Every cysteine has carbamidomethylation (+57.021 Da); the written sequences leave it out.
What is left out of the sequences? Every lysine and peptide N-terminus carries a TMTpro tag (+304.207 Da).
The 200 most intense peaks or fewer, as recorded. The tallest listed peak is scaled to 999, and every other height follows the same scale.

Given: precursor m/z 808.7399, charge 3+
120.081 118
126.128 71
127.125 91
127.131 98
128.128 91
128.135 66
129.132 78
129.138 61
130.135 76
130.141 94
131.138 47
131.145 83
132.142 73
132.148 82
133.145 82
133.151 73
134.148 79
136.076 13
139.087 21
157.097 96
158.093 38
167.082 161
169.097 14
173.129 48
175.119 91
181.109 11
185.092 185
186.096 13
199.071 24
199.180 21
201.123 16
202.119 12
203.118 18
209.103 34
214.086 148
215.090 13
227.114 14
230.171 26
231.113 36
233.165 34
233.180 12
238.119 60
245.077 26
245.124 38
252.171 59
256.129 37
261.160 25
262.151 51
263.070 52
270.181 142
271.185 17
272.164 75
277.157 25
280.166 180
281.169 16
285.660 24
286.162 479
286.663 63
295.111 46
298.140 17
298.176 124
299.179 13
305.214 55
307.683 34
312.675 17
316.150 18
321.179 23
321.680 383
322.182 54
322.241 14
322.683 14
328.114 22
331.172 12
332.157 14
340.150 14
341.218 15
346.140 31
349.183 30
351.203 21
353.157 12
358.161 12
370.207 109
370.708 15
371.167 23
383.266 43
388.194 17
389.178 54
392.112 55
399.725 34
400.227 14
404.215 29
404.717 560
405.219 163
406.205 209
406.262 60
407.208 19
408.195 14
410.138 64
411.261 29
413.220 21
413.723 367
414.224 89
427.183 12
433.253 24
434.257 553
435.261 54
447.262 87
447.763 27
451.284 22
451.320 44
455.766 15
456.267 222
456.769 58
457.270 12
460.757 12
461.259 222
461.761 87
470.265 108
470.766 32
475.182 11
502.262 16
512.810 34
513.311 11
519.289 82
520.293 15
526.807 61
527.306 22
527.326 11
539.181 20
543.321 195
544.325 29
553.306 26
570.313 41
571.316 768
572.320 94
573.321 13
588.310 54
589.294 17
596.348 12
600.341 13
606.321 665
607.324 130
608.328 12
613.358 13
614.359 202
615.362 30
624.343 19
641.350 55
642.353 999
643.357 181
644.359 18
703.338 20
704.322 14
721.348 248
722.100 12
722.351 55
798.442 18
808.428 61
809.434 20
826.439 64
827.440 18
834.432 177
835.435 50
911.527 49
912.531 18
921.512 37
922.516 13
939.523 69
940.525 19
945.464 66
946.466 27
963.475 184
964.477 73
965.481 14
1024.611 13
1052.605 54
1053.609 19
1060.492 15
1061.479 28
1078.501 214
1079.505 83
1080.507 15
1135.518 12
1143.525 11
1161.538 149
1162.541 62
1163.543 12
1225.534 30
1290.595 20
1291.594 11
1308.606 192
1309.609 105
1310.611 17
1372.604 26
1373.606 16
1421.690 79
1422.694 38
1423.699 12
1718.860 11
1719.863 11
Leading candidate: EHAPSIIFM(ox)DEIDSIGSSR (confident)
Chemical formula: C98[13C]7H167N25[15N]2O36S
Calculated mass: 2423.1963 Da
Error: +0.6 ppm
Backbone bonds with an ion: 18 of 18
From protein: 26S proteasome regulatory subunit 8 (Psmc5, P62198)
Precursor neutral mass: 2423.198 Da
Annotated peaks:
120.081 Imm-F
126.128 reporter ion
127.125 reporter ion
127.131 reporter ion
128.128 reporter ion
128.135 reporter ion
129.132 reporter ion
129.138 reporter ion
130.135 reporter ion
130.141 reporter ion
131.138 reporter ion
131.145 reporter ion
132.142 reporter ion
132.148 reporter ion
133.145 reporter ion
133.151 reporter ion
134.148 reporter ion
157.097 PS-CO internal
158.093 y1-NH3
167.082 PS-H2O internal
169.097 AP internal
173.129 SI-CO internal
175.119 y1
181.109 HA-CO internal
185.092 PS internal
186.096 PS internal iso1
201.123 SI internal
209.103 HA internal
233.165 IF-CO internal
238.119 APS-H2O internal
245.077 DE internal
245.124 y2-NH3
256.129 APS internal
261.160 IF internal
262.151 y2
263.070 M(ox)D internal
277.157 b2-H2O++
280.166 PSI-H2O internal
281.169 PSI-H2O internal iso1
286.162 b2++
286.663 b2++ iso1
295.111 FM(ox) internal
298.140 IDS-H2O internal
298.176 PSI internal
299.179 PSI internal iso1
305.214 whole tag
312.675 b3-H2O++
316.150 IDS internal
321.680 b3++
322.182 b3++ iso1
322.683 b3++ iso2
331.172 y3-H2O
332.157 y3-NH3
340.150 DEI-H2O internal
349.183 y3
358.161 DEI internal
370.207 b4++
370.708 b4++ iso1
388.194 y4-H2O
389.178 y4-NH3
392.112 M(ox)DE internal
404.717 b5-H2O++
405.219 b5-H2O++ iso1
406.205 y4
406.262 a1
407.208 y4 iso1
408.195 IFM(ox) internal
410.138 FM(ox)D internal
411.261 PSII internal
413.723 b5++
414.224 b5++ iso1
434.257 b1
435.261 b1 iso1
461.259 b6-H2O++
461.761 b6-H2O++ iso1
470.265 b6++
470.766 b6++ iso1
502.262 y5-NH3
519.289 y5
520.293 y5 iso1
526.807 b7++
527.306 b7++ iso1
539.181 FM(ox)DE internal
543.321 a2
544.325 a2 iso1
553.306 b2-H2O
571.316 b2
572.320 b2 iso1
573.321 b2 iso2
588.310 y6-H2O
589.294 y6-NH3
600.341 b8++
606.321 y6
607.324 y6 iso1
608.328 y6 iso2
614.359 a3
615.362 a3 iso1
624.343 b3-H2O
642.353 b3
643.357 b3 iso1
644.359 b3 iso2
703.338 y7-H2O
704.322 y7-NH3
721.348 y7
722.351 y7 iso1
798.442 a5
826.439 b5
827.440 b5 iso1
834.432 y8
835.435 y8 iso1
911.527 a6
912.531 a6 iso1
921.512 b6-H2O
922.516 b6-H2O iso1
939.523 b6
940.525 b6 iso1
945.464 y9-H2O
946.466 y9-H2O iso1
963.475 y9
964.477 y9 iso1
965.481 y9 iso2
1024.611 a7
1052.605 b7
1053.609 b7 iso1
1060.492 y10-H2O
1061.479 y10-NH3
1078.501 y10
1079.505 y10 iso1
1080.507 y10 iso2
1161.538 y11-CH4SO
1162.541 y11-CH4SO iso1
1163.543 y11-CH4SO iso2
1225.534 y11
1308.606 y12-CH4SO
1309.609 y12-CH4SO iso1
1310.611 y12-CH4SO iso2
1372.604 y12
1373.606 y12 iso1
1421.690 y13-CH4SO
1422.694 y13-CH4SO iso1
1423.699 y13-CH4SO iso2
1718.860 y16-CH4SO
1719.863 y16-CH4SO iso1

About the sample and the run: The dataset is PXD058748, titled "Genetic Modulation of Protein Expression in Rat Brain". In terms of species, the sample is from Rattus norvegicus. Conditions of this sample: material: whole brain. Cleavage enzyme: trypsin. The instrument in this experiment was Orbitrap Fusion; ions were fragmented by HCD.